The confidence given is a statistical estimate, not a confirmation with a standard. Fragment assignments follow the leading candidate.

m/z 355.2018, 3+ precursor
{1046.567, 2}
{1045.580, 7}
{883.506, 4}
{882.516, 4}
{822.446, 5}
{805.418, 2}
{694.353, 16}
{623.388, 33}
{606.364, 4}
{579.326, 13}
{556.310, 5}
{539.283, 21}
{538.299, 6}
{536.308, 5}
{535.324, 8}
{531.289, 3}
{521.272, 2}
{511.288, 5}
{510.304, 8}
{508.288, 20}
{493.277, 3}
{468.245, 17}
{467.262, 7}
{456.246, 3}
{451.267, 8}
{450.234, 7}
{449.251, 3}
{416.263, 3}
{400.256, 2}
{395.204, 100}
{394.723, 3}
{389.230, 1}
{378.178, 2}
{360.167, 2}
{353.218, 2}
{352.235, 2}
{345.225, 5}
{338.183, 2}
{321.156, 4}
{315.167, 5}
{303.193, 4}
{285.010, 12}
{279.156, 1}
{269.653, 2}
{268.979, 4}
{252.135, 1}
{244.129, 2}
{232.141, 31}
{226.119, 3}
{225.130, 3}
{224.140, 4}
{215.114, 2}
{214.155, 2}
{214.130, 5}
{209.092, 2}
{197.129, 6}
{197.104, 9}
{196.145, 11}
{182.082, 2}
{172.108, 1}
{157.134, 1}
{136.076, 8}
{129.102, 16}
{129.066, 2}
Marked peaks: 182.082 [y1], 338.183 [y2], 395.204 [y3], 508.288 [y4], 579.326 [y5], 694.353 [y6], 822.446 [y7], 556.310 [b5], 882.516 [b8], 321.156 [y2-NH3], 378.178 [y3-NH3], 805.418 [y7-NH3], 224.140 [b2-H2O], 352.235 [b3-H2O], 353.218 [b3-NH3], 467.262 [b4-H2O], 468.245 [b4-NH3], 538.299 [b5-H2O], 539.283 [b5-NH3], 269.653 [b5-H2O^2+], 214.155 [a2], 214.130 [internal GR], 244.129 [internal KD], 315.167 [internal KDA], 136.076 [imm. Y]
Best candidate: QIKDAIGRY (confidence 99%)
Modified residues: none
Chemical formula: C47H78N14O14
Monoisotopic mass: 1062.5822 Da
Precursor mass error: +1.3 ppm
Intensity explained: 53%

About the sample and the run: The specimen is from Homo sapiens. Digestion protocol: none (no protease). Instrument for these spectra: Orbitrap Ascend.